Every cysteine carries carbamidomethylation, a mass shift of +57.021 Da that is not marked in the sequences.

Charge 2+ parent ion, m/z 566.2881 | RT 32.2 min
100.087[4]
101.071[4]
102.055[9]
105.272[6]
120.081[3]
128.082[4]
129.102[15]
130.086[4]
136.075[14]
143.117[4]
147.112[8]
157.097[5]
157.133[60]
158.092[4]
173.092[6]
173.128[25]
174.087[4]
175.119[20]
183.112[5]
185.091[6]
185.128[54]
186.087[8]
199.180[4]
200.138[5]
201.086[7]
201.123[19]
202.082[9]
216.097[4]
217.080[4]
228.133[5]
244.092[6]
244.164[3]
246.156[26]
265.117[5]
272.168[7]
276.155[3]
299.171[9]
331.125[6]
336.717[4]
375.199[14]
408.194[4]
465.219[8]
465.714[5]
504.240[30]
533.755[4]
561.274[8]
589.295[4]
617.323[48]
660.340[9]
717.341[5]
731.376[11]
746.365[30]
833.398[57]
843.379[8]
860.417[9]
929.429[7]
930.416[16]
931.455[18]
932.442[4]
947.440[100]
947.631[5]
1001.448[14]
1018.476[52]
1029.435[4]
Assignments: 102.06 is imm E, 157.13 is a2, 158.09 is y1-NH3, 173.09 is int EA-CO, 174.09 is int NS-CO, 175.12 is y1, 185.13 is b2, 186.09 is int AN, 201.09 is int EA, 202.08 is int NS, 217.08 is int SE, 246.16 is y2, 299.17 is b3, 331.13 is int NSE, 375.20 is y3, 408.19 is y7-H2O 2+, 465.22 is y8-H2O 2+, 465.71 is y8-NH3 2+, 504.24 is y4, 617.32 is y5, 746.37 is y6, 833.40 is y7, 929.43 is y8-H2O, 930.42 is y8-NH3, 947.44 is y8, 1001.45 is y9-NH3, 1018.48 is y9
Interpretation: IANSELEEAR (prob. 99%)
Modifications: none
Formula: C46H78N14O19
Error: +4.3 ppm
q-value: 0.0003
Protein match: XS domain-containing protein (AXG93_436s1370, A0A176VES8)
Location: 498-507
Species: Marchantia polymorpha
Observed mass: 1130.562 Da

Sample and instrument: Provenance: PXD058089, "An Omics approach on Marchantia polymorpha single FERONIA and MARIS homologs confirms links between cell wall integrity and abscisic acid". Sample organism: Marchantia polymorpha. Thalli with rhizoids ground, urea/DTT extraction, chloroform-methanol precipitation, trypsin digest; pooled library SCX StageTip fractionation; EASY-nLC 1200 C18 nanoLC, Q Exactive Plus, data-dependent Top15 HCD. Digested with trypsin. Setup: Q Exactive Plus, HCD.